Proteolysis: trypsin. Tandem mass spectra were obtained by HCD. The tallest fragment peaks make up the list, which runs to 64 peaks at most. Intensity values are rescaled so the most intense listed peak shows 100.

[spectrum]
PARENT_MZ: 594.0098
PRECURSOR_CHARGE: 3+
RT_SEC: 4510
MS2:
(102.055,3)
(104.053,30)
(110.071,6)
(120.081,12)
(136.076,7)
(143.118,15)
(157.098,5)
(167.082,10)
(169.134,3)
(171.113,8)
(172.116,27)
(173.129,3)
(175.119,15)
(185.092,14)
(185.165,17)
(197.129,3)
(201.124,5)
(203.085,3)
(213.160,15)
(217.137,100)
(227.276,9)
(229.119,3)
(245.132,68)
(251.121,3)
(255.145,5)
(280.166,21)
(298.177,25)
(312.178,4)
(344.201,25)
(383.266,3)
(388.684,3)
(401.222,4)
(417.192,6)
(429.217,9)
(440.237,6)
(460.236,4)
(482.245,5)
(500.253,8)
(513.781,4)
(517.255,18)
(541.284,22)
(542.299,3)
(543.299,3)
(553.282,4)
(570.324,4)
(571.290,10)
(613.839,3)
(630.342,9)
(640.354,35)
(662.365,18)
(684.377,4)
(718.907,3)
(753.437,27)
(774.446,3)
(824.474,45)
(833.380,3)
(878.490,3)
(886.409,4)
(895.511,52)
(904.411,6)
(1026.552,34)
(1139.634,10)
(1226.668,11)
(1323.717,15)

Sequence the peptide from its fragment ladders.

For the precursor at m/z 594.0098 in charge state 3+, the neutral mass is 1779.008 Da.

Beginning at water plus a proton (19.018), read the y ions from the C-terminus:
y1 175.119: +156.101 = R
y2 312.178: +137.059 = H
y3 440.237: +128.059 = Q
y4 541.284: +101.047 = T
y5 640.354: +99.070 = V
y6 753.437: +113.083 = L/I
y7 824.474: +71.037 = A
y8 895.511: +71.037 = A
y9 1026.552: +131.041 = M
y10 1139.634: +113.082 = L/I
y11 1226.668: +87.034 = S
y12 1323.717: +97.049 = P
Remaining mass between the last y ion and MH+: 456.30 = an unread stretch

b ions: N-terminus first, starting mass one proton (1.007):
b2 245.132: +244.125 = a mass that would fit F + P, or L/I + M
b3 344.201: +99.069 = V

Between the cleavages of b 344.201 and y 1323.717, by the precursor mass: 113.10 = L/I

That gives {244.125}VLPSLMAALVTQHR; these steps do not settle the rest. L stands for leucine or isoleucine, which have the same mass.

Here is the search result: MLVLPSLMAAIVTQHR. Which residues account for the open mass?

ML weighs 244.125, for the gap of 244.125.
The peptide's calculated mass is 1778.990 Da.

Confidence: high
Fragment assignments:
104.053	M immonium
110.071	H immonium
157.098	internal PS-CO
167.082	internal PS-H2O
173.129	internal SL-CO
175.119	y1
185.092	internal PS
185.165	internal LV-CO
201.124	internal SL
203.085	internal MA
213.160	internal LV
217.137	a2
245.132	b2
280.166	internal LPS-H2O
298.177	internal LPS
312.178	y2
344.201	b3
429.217	internal PSLM
440.237	y3
500.253	internal PSLMA
513.781	y9++
541.284	y4
570.324	y10++
571.290	internal PSLMAA
613.839	y11++
640.354	y5
662.365	y12++
718.907	y13++
753.437	y6
824.474	y7
878.490	y8-NH3
895.511	y8
1026.552	y9
1139.634	y10
1226.668	y11
1323.717	y12